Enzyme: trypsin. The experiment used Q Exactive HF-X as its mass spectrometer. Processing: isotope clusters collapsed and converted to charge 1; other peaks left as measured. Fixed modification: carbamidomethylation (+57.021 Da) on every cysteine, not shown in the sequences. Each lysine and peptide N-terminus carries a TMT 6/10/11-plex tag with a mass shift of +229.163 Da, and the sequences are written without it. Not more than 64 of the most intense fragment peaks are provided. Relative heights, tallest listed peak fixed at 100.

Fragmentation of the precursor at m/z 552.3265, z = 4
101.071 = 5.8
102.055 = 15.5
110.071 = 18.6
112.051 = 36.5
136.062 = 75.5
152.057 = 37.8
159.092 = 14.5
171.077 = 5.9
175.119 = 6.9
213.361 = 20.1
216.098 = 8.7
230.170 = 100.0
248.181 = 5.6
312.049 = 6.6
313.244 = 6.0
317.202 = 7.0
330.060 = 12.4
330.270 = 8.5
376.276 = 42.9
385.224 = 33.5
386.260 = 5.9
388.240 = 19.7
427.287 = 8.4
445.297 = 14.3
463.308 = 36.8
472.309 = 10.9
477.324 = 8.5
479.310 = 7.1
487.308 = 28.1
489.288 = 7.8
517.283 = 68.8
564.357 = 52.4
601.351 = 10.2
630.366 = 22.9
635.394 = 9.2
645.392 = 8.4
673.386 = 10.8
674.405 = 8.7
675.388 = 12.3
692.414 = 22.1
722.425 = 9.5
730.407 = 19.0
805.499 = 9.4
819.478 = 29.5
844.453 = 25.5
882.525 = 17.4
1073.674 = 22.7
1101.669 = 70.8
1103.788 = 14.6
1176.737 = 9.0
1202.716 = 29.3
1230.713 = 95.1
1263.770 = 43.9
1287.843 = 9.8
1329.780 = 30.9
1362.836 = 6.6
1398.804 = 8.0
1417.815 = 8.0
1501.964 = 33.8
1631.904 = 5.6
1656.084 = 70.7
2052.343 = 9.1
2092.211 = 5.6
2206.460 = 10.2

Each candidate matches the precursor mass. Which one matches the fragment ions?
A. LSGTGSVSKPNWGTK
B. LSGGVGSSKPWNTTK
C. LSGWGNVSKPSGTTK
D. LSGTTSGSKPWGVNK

LSGWGNVSKPSGTTK, choice C. Matched b and y ion counts: 3 for A, 4 for B, 12 for C and 2 for D.

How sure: secure, 99%
Marked peaks: 376.276 y1, 477.324 y2, 635.394 y4, 722.425 y5, 819.478 y6, 1176.737 y7, 1263.770 y8, 1362.836 y9, 487.308 b3, 673.386 b4, 730.407 b5, 844.453 b6, 645.392 a4, 159.092 immonium W, 230.170 tag ion